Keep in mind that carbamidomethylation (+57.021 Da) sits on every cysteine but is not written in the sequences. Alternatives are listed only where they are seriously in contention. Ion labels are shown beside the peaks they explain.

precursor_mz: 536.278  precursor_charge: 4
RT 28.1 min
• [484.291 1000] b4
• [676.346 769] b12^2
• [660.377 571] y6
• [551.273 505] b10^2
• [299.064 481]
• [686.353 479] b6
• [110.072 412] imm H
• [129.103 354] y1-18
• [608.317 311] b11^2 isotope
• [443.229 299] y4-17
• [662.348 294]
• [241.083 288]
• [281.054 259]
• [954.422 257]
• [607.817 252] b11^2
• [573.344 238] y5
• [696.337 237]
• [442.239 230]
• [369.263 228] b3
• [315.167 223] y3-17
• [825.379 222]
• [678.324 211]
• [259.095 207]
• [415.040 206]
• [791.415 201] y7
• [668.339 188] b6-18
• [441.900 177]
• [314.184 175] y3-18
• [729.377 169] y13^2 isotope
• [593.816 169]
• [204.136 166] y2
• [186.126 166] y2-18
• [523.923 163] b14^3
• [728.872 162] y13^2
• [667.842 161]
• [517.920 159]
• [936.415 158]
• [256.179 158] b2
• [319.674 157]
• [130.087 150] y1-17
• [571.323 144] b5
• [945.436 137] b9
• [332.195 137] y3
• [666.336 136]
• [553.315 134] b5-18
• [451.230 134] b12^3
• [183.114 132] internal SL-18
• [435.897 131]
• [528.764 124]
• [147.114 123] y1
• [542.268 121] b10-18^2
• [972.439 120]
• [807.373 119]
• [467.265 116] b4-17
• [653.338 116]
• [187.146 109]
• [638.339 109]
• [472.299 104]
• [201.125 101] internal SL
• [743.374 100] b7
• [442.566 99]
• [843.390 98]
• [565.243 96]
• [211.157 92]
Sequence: RVLDSDGSDRLHMSLQQGK
Assignment confidence: 99%
Modified residues: none
Elemental formula: C87H148N30O31S
Theoretical neutral mass: 2141.0647 Da
Intensity explained: 62%
Backbone bonds with an ion: 15 of 18
From protein: BAR/IMD domain-containing adapter protein 2 (BAIAP2, Q9UQB8)
Organism: Homo sapiens

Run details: The analysed material came from Homo sapiens. Precursor fragmentation: HCD.